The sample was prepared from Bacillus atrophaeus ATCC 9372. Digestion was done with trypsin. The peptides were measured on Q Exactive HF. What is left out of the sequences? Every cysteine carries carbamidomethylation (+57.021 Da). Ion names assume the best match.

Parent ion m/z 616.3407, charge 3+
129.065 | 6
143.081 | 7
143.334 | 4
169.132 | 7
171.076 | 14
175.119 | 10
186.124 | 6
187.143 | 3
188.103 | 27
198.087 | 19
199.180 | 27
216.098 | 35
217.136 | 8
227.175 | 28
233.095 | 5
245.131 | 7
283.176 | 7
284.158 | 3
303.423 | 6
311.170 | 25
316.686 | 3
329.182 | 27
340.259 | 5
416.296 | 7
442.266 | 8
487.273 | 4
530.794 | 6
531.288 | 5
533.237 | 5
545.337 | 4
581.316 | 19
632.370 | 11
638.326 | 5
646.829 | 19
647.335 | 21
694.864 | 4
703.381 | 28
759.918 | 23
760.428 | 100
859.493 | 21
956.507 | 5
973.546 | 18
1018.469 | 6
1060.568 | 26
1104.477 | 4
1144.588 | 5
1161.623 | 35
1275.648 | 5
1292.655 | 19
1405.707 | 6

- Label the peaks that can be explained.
  y7 = 760.428, b2 = 216.098, y11 = 1161.623, internal-IL = 227.175, y13^2 = 703.381, b3 = 329.182, a2 = 188.103, internal-IL-CO = 199.180, y10 = 1060.568, b3-H2O = 311.170, y14^2 = 759.918, y8 = 859.493, y12^2 M+1 = 647.335, b2-H2O = 198.087, y11^2 = 581.316, y12 = 1292.655, y12^2 = 646.829, y9 = 973.546, y5 = 632.370, y1 = 175.119, internal-IM-CO = 217.136, b4 = 442.266, internal-IM = 245.131, y3 = 416.296, internal-GA = 129.065, y10^2 = 530.794, internal-ILI = 340.259, b11 = 1144.588, internal-MT = 233.095, y12-NH3^2 = 638.326, y9-NH3 = 956.507, y12-NH3 = 1275.648, y13-NH3^2 = 694.864, y9^2 = 487.273, y4 = 545.337, y5^2 = 316.686

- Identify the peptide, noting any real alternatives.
  NTILIMTSNVGASELKR (firm, 99%)

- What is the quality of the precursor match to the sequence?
  The expected m/z is 616.3400, making the error +1.1 ppm.